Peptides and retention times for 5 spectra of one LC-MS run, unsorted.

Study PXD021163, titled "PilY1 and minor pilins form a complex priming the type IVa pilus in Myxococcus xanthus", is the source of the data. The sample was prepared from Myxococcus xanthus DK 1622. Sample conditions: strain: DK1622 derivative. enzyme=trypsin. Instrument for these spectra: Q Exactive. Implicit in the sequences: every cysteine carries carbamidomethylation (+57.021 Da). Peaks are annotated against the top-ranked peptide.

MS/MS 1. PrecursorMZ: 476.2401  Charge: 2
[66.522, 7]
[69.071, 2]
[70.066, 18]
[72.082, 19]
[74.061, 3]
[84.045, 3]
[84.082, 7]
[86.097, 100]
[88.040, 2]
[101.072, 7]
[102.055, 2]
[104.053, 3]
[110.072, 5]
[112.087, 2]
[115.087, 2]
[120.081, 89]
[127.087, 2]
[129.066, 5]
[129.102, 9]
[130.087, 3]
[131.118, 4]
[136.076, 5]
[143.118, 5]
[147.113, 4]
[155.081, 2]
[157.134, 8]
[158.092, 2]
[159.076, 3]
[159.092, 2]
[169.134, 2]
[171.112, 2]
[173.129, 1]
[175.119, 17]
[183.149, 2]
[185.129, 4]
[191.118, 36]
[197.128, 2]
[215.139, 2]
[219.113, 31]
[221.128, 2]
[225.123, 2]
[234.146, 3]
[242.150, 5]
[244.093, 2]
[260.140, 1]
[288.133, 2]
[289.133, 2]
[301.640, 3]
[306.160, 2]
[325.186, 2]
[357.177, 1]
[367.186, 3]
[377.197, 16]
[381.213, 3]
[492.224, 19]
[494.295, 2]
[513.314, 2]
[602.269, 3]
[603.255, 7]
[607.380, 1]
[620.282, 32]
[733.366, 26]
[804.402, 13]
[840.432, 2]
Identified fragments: y1 +R (175.119) | y2 +M (306.160) | y3 +A (377.197) | y4 +D (492.224) | y5 +Q (620.282) | y6 +I (733.366) | y6++ (367.186) | y7 +A (804.402) | b2 +FA (219.113) | y1-NH3 (158.092) | y2-NH3 (289.133) | y5-H2O (602.269) | y5-NH3 (603.255) | y5-H2O++ (301.640) | a2 (191.118) | int(AI-CO) (157.134) | int(AI) (185.129) | int(IQ) (242.150) | int(QD) (244.093) | int(IQD) (357.177) | imm. Q-NH3 (84.045) | imm. L/I (86.097) | imm. D (88.040) | imm. Q (101.072) | imm. M (104.053) | imm. R-NH3 (112.087) | imm. F (120.081)
Candidate peptides: {"FAIQDAMR": 0.99}
Elution time: 46.3 minutes

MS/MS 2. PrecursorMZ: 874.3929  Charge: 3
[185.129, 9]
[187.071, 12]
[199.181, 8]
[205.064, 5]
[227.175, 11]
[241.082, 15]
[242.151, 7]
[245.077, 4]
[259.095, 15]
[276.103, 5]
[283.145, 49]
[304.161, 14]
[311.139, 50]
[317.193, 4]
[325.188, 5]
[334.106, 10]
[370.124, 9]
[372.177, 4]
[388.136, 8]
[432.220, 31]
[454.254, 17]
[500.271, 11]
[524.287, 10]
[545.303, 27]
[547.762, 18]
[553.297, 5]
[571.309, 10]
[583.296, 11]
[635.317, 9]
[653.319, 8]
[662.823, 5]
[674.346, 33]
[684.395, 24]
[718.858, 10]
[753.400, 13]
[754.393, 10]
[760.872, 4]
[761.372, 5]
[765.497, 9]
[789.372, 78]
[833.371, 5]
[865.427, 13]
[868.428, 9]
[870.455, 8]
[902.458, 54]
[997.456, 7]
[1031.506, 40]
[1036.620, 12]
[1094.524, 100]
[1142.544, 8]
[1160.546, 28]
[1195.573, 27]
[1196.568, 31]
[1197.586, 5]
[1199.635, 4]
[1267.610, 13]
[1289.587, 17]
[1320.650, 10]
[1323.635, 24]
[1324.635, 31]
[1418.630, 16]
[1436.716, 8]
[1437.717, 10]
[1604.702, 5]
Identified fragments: y2 +ER (304.161) | y3 +Q (432.220) | y4 +L (545.303) | y5 +E (674.346) | y6 +D (789.372) | y7 +L (902.458) | y8 +E (1031.506) | y9 +E (1160.546) | y10 +E (1289.587) | y11 +E (1418.630) | y13 +GE (1604.702) | b2 +AI (185.129) | b5 +KEE (571.309) | b6 +L (684.395) | b8 +GE (870.455) | b5-H2O (553.297) | int(GEM(+15.99)) (334.106) | int(EEE-H2O) (370.124) | int(EEL) (372.177) | int(EEE) (388.136) | int(IKEE) (500.271)
Candidate peptides: {"AIKEELGEM(+15.99)GEEEEELDELQER": 0.90}
Further peaks fit a co-eluting peptide: YFLGATPEDAVEHAAR (2+), giving b2 (311.139) | y3 (317.193) | y4 (454.254) | y5 (583.296) | y7 (753.400) | y8 (868.428) | y10 (1094.524) | y11 (1195.573) | y13 (1323.635) | y14 (1436.716)
Elution time: 54.8 minutes

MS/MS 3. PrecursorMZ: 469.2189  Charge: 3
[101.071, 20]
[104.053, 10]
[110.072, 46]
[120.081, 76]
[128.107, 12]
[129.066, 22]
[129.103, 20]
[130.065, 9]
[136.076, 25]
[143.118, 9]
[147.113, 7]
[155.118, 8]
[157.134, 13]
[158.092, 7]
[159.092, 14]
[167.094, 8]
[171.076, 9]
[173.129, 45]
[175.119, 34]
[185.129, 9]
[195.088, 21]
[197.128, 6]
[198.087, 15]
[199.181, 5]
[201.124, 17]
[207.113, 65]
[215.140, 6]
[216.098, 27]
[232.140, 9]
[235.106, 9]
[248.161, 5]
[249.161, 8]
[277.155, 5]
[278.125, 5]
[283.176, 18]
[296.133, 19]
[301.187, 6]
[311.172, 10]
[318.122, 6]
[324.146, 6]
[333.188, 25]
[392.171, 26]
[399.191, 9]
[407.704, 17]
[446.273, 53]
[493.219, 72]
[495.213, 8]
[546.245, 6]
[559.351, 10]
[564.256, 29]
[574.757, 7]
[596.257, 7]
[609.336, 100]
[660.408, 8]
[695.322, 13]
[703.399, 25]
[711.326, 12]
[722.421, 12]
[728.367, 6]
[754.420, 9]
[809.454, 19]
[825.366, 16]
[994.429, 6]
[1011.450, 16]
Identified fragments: y1 +R (175.119) | y3 +GC (392.171) | y4 +T (493.219) | y5 +A (564.256) | y6 +F (711.326) | y7 +N (825.366) | y8 +W (1011.450) | y9++ +H (574.757) | b2 +VT (201.124) | b6 (695.322) | y1-NH3 (158.092) | y2-NH3 (318.122) | y5-H2O (546.245) | y8-NH3 (994.429) | a2 (173.129) | int(TGH-H2O) (278.125) | int(TGH) (296.133) | int(GHWN) (495.213) | imm. H (110.072) | imm. F (120.081) | imm. W (159.092)
Candidate peptides: {"VTGHWNFATGCR": 0.99}
Further peaks fit a co-eluting peptide: GASLYLTGR (2+), giving b2 (129.066) | b3 (216.098) | y2 (232.140) | y3 (333.188) | y4 (446.273) | y5 (609.336) | y6 (722.421) | y7 (809.454)
Elution time: 35.0 minutes

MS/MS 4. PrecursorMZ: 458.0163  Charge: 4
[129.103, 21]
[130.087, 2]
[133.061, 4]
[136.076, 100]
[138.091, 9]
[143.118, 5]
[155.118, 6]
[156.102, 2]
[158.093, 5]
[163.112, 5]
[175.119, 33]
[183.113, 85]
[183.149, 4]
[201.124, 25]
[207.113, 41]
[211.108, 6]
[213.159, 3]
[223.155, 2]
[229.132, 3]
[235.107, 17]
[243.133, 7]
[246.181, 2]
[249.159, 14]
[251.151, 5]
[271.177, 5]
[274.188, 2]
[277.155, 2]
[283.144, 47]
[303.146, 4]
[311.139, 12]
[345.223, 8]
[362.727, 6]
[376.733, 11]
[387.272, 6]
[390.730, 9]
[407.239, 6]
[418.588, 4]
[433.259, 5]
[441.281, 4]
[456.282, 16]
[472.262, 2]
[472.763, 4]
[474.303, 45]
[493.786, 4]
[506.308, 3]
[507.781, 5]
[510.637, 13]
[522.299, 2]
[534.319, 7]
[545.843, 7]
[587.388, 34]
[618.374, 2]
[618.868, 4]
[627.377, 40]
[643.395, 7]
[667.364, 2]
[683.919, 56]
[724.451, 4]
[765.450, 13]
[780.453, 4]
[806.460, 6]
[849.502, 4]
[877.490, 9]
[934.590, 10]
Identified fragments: y1 +R (175.119) | y3 +VL (387.272) | y4 +S (474.303) | y5 +L (587.388) | y6 +H (724.451) | y6++ (362.727) | y8 +PL (934.590) | y9++ +R (545.843) | y10++ +Y (627.377) | y10+++ (418.588) | y11++ +L (683.919) | y11+++ (456.282) | y12++ +Y (765.450) | y12+++ (510.637) | y13+++ +A (534.319) | y1-NH3 (158.093) | y2-NH3 (271.177) | y10-H2O++ (618.374) | y10-NH3++ (618.868) | b2-H2O (211.108) | a2 (201.124) | int(AY-CO) (207.113) | int(VL) (213.159) | int(LH-CO) (223.155) | int(AY) (235.107) | int(YL-CO) (249.159) | int(LH) (251.151) | int(YL) (277.155) | int(LYR) (433.259) | imm. Y (136.076)
Candidate peptides: {"EVAYLYRPLHLSVLR": 0.99}
Elution time: 69.1 minutes

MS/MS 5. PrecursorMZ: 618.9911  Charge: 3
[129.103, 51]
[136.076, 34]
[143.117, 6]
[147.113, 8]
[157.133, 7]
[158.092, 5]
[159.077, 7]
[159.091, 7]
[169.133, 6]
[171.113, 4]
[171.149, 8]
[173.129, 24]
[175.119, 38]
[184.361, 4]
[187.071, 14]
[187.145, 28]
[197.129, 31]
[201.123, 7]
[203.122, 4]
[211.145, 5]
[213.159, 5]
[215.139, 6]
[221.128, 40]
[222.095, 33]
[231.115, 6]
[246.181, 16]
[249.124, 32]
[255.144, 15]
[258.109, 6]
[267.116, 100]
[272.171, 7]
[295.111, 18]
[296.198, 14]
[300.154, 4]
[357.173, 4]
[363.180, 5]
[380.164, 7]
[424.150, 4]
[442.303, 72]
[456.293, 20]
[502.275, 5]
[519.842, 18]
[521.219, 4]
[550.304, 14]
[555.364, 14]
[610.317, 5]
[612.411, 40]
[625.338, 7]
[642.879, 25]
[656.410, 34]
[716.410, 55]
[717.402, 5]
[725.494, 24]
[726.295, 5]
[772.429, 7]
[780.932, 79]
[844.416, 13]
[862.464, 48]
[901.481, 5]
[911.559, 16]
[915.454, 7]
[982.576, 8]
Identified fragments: y1 +R (175.119) | y2 +P (272.171) | y4 +AL (456.293) | y5 +V (555.364) | y6 +T (656.410) | y9++ +RLI (519.842) | y11++ +MD (642.879) | y12++ +F (716.410) | y13++ +E (780.932) | y14++ +Y (862.464) | b2 +MY (295.111) | b3 +E (424.150) | y1-NH3 (158.092) | y2-NH3 (255.144) | a2 (267.116) | int(VA-CO) (143.117) | int(VA) (171.113) | int(TV-CO) (173.129) | int(IT-CO) (187.145) | int(IT-H2O) (197.129) | int(TV) (201.123) | int(LP) (211.145) | int(IT) (215.139) | imm. Y (136.076)
Candidate peptides: {"MYEFMDRLITVALPR": 0.99}
Elution time: 101.3 minutes